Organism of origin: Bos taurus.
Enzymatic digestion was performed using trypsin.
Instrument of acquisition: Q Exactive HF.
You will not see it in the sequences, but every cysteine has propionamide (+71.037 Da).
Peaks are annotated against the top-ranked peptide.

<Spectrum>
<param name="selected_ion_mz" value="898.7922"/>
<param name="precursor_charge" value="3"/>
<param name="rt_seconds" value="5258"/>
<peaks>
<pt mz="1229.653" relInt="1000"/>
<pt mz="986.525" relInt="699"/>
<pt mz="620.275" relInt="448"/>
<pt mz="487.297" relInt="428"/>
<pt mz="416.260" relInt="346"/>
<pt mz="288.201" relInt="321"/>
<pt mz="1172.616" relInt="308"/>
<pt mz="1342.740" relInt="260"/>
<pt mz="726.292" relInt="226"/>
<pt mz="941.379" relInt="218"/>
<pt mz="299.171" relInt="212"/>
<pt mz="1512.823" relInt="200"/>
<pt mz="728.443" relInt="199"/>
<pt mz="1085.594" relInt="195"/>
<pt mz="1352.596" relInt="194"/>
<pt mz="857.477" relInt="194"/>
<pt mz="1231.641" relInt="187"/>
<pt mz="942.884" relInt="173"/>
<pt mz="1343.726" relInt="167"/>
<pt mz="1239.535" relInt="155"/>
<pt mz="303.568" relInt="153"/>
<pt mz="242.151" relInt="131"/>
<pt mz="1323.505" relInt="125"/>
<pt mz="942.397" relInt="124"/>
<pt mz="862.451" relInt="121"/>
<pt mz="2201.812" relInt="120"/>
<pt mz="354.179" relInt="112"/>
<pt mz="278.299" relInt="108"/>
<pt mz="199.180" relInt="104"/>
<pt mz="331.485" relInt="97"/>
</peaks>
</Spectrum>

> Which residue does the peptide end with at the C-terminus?
That is arginine (R).

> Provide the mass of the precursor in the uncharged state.
First m/z − 1.00728, then × 3: 2693.355 Da.

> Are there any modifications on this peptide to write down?
Yes, as follows: oxidation on M3.

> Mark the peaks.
{"y2 +LR": 288.201, "y3 +Q": 416.260, "y4 +A": 487.297, "y6 +QL": 728.443, "y7 +E": 857.477, "y8 +E": 986.525, "y9 +V": 1085.594, "y10 +S": 1172.616, "y11 +G": 1229.653, "y12 +I": 1342.740, "y14 +GL": 1512.823, "b5": 726.292, "b7 +SQ": 941.379, "b10 +IQG": 1239.535, "int(IQG)": 299.171}

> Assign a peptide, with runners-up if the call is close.
YCM(+15.99)QLSQIQGLIGSVEEQLAQLR
Confidence: 99%
Alternative assignments: none

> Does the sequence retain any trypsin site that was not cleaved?
None present.

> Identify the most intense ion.
The peak at m/z 1229.653 belongs to y11, i.e. the last 11 residues (GSVEEQLAQLR), charge 1+.